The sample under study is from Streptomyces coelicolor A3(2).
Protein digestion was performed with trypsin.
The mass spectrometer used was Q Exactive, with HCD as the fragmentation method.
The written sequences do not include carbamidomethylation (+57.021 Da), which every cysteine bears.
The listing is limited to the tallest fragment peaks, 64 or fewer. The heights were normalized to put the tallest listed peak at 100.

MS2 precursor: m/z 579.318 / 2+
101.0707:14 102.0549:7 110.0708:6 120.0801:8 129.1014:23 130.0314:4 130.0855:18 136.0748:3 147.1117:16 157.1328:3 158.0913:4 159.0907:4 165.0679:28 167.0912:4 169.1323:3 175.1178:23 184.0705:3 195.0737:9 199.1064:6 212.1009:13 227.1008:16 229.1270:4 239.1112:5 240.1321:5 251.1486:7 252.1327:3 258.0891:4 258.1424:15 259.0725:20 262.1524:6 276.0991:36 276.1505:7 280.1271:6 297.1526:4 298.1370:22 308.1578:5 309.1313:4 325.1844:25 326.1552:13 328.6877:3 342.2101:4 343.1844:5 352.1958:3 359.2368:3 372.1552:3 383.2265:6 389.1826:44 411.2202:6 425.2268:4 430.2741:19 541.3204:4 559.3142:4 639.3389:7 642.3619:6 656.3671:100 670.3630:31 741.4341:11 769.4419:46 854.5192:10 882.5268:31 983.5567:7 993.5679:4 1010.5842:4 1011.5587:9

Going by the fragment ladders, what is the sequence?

The precursor m/z of 579.318 at charge 2+ translates to a neutral mass of 1156.621 Da.

From a start of water plus a proton (19.018), the y ions read from the C-terminal end:
y1 175.1178: +156.1000 = R
y3 359.2368: +184.1190 = maybe A + L/I; order not shown
y4 430.2741: +71.0373 = A
y5 559.3142: +129.0401 = E
y6 656.3671: +97.0529 = P
y7 769.4419: +113.0748 = L/I
y8 882.5268: +113.0849 = L/I
y9 1010.5842: +128.0574 = Q
The gap from the last y ion to the whole peptide (MH+) is 147.04, which corresponds to M(+15.99)

Series: b; read from: N-terminus; start: a proton (1.007):
b2 276.0991: +275.0918 = maybe M(+15.99) + Q; order not shown
b3 389.1826: +113.0835 = L/I

So far the sequence reads M[+15.9949]QLLPEA[184.1190]R, with masses in place of the unread parts. Mass does not tell L from I, so L stands for either.

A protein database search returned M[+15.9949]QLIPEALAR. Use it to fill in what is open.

The gap of 184.1190 is LA, calculated 184.121.
The whole peptide comes to 1156.627 Da, against 1156.621 measured.

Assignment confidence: 99%
Fragment matches: 101.0707 imm Q | 102.0549 imm E | 158.0913 y1-NH3 | 175.1178 y1 | 199.1064 int PE-CO | 212.1009 b2-CH4SO | 227.1008 int PE | 229.1270 y2-NH3 | 258.0891 b2-H2O | 259.0725 b2-NH3 | 276.0991 b2 | 280.1271 int PEA-H2O | 298.1370 int PEA | 325.1844 b3-CH4SO | 328.6877 y6 2+ | 342.2101 y3-NH3 | 359.2368 y3 | 372.1552 b3-NH3 | 389.1826 b3 | 411.2202 int IPEA | 430.2741 y4 | 559.3142 y5 | 639.3389 y6-NH3 | 656.3671 y6 | 769.4419 y7 | 882.5268 y8 | 993.5679 y9-NH3 | 1010.5842 y9